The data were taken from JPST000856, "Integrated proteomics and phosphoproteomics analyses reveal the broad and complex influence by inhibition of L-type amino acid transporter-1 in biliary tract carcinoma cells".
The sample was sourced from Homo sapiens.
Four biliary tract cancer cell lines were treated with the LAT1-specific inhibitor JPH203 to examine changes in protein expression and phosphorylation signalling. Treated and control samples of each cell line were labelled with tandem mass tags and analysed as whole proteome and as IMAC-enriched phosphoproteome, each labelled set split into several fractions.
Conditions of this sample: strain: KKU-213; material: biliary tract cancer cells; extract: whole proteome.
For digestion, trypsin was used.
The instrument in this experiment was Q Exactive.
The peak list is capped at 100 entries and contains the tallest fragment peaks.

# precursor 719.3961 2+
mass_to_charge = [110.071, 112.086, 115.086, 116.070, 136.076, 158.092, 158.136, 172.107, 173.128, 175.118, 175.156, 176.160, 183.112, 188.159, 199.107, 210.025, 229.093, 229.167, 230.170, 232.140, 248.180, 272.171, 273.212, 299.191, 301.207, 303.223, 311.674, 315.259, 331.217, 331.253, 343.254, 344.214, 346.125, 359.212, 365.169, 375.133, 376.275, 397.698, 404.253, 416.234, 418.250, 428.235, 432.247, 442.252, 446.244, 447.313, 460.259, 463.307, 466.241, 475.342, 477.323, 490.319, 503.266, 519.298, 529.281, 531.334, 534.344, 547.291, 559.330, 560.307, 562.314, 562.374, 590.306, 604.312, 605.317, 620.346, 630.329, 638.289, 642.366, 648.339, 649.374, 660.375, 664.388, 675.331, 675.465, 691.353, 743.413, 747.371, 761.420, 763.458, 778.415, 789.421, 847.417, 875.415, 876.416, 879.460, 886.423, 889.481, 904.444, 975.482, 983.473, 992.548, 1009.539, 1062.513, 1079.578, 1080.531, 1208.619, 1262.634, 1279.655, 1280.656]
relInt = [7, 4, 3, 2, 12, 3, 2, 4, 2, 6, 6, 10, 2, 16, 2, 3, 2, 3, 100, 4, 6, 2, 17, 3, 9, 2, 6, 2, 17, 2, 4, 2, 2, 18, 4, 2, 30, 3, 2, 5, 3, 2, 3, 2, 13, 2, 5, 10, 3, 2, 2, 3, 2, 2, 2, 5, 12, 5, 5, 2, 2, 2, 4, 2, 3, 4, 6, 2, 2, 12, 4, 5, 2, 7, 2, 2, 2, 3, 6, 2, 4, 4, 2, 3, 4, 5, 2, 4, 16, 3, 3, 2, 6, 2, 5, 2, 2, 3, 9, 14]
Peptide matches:
1) [TMT6plex]-ESLTEDASK[TMT6plex] - very high, 99%
Modified residues: a TMT 6/10/11-plex tag on the N-terminus and a TMT 6/10/11-plex tag on K9 | Calculated monoisotopic mass: 1436.7764 Da | Cleavages seen: 8 of 8 | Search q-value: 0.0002 | From protein: Fanconi anemia group D2 protein (FANCD2, Q9BXW9) | Taxon: Homo sapiens | Neutral mass: 1436.778 Da | Residues the ladder does not order: none
Interpreted peaks: cleaved tag 230.170 | y1 376.275 | b1 359.212 | a1 331.217 | b6 904.444 | b2 446.244 | y3 534.344 | y2 463.307 | a5 761.420 | b3 559.330 | y6 879.460 | b4 660.375 | a3 531.334 | y8 1079.578 | y5 778.415 | y4 649.374 | b5 789.421 | b7 975.482 | a2 418.250 | b8 1062.513 | b2-18 428.235 | int TED 346.125 | b4-18 642.366 | y7 992.548